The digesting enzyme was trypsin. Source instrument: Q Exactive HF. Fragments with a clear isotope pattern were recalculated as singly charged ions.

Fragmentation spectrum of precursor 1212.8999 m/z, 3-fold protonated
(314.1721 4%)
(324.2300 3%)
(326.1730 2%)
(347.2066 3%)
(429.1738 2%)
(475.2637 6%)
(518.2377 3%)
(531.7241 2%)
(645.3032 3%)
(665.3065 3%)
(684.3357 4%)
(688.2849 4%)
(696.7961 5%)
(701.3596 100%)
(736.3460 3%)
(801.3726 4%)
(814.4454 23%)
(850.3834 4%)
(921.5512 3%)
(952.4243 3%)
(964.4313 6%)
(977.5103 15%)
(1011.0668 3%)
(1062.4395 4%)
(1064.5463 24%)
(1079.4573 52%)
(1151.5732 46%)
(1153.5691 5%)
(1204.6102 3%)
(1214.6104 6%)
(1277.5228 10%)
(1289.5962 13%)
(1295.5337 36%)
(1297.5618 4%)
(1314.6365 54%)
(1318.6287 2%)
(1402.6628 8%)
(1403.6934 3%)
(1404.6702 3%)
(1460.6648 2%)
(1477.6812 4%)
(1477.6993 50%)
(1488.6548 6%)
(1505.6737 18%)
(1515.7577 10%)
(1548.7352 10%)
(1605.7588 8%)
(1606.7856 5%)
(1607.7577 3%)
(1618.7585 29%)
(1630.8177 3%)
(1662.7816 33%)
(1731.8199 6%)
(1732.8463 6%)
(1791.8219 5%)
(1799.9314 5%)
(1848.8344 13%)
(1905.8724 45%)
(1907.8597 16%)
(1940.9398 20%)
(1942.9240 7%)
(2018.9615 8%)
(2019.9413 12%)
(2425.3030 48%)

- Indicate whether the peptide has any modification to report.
  No modification to report.

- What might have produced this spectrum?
  TDPGPHEFANNDPLLLGGEGGAYYSSYLPEQTAR (confident, 99%)

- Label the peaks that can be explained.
  - y6, 701.36
- y11, 1314.64
- y12, 1477.70
- y10, 1151.57
- y18, 1905.87
- b12, 1295.53
- y15, 1662.78
- b15, 1618.76
- y9, 1064.55
- y7, 814.45
- b14, 1505.67
- y8, 977.51
- y17, 1848.83
- y13, 1548.74
- b12-H2O, 1277.52
- y14, 1605.76
- y19, 2018.96
- y4, 475.26
- b14-NH3, 1488.65
- y16, 1791.82
- b13^2, 696.80
- b15-NH3^2, 801.37
- y6-NH3, 684.34
- a14, 1477.68
- b13-NH3^2, 688.28
- internal PGPHEF, 665.31
- b9, 952.42
- y3, 347.21
- internal PLL, 324.23
- internal PGPHE, 518.24
- y12-NH3, 1460.66
- internal DPL, 326.17